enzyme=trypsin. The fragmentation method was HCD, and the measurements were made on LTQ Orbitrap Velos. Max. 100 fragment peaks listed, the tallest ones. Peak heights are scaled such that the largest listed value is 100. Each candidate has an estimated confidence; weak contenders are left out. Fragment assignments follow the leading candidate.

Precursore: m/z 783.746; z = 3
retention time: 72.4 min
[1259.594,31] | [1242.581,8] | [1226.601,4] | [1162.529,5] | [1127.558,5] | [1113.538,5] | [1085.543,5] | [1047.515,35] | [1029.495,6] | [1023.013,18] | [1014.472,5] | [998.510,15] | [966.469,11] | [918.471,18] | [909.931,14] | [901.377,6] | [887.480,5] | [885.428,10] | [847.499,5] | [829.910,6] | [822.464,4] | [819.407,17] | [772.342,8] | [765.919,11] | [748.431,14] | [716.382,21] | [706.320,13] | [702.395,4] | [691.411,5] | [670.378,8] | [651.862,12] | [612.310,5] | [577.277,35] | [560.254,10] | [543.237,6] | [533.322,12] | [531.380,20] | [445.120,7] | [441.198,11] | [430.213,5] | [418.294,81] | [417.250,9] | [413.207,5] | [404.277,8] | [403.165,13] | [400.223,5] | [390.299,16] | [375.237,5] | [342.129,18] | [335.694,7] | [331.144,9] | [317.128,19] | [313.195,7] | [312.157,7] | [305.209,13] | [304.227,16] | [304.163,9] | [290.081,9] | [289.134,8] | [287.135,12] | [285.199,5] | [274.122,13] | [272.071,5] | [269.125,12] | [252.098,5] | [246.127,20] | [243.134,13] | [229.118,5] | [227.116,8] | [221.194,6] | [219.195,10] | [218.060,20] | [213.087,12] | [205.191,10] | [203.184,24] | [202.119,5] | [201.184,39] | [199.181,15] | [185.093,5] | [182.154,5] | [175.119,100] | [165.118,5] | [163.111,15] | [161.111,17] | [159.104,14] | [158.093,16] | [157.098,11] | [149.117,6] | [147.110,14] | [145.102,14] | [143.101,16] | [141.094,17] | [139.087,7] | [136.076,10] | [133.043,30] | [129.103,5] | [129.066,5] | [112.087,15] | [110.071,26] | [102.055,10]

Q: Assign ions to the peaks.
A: 175.119 y1 | 304.163 y2 | 417.250 y3 | 577.277 y4 | 706.320 y5 | 819.407 y6 | 918.471 y7 | 1047.515 y8 | 1162.529 y9 | 1259.594 y10 | 829.910 y14²⁺ | 909.931 y15²⁺ | 966.469 y16²⁺ | 418.294 b1 | 531.380 b2 | 691.411 b3 | 748.431 b4 | 847.499 b5 | 651.862 b9²⁺ | 716.382 b10²⁺ | 765.919 b11²⁺ | 822.464 b12²⁺ | 158.093 y1-NH3 | 287.135 y2-NH3 | 400.223 y3-NH3 | 560.254 y4-NH3 | 1029.495 y8-H2O | 1242.581 y10-NH3 | 390.299 a1 | 129.103 GV-CO internal | 157.098 GV internal | 185.093 PD-CO internal | 213.087 PD internal | 218.060 C(+57.02)G internal | 229.118 EV internal | 243.134 LE internal | 246.127 IC(+57.02)-CO internal | 272.071 EC(+57.02)-H2O internal | 274.122 IC(+57.02) internal | 290.081 EC(+57.02) internal | 317.128 C(+57.02)GV internal | 331.144 IC(+57.02)G internal | 342.129 PDE internal | 403.165 LEC(+57.02) internal | 430.213 IC(+57.02)GV internal | 441.198 PDEV internal | 102.055 imm. E | 112.087 imm. R-NH3 | 133.043 imm. C(cam) | 305.209 cleaved tag

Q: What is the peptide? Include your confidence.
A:
1. (+304.21)-LIC(+57.02)GVSRPDEVLEC(+57.02)IER, confident

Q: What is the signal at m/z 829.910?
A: m/z 829.910 represents y14²⁺, namely the last 14 residues (GVSRPDEVLECIER), charge 2+.